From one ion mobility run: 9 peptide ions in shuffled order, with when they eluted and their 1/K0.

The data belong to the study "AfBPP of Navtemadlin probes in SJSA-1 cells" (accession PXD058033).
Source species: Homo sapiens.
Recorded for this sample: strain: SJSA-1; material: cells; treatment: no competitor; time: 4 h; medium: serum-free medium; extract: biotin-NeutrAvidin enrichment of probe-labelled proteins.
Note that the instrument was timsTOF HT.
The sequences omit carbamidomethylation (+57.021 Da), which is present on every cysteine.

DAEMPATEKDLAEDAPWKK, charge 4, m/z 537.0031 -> 1/K0 0.867, RT 11.1 min
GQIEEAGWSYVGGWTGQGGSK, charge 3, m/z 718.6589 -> 1/K0 0.986, RT 15.1 min
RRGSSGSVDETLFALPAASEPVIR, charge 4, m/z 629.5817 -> 1/K0 0.988, RT 15.1 min
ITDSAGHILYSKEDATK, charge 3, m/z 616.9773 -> 1/K0 0.931, RT 6.7 min
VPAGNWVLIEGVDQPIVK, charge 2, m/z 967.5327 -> 1/K0 1.214, RT 18.3 min
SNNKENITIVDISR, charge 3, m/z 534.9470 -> 1/K0 0.862, RT 8.2 min
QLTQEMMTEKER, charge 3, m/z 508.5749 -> 1/K0 0.867, RT 6.1 min
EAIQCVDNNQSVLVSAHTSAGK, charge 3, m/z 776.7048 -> 1/K0 1.041, RT 8.0 min
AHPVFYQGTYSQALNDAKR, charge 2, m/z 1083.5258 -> 1/K0 1.272, RT 9.2 min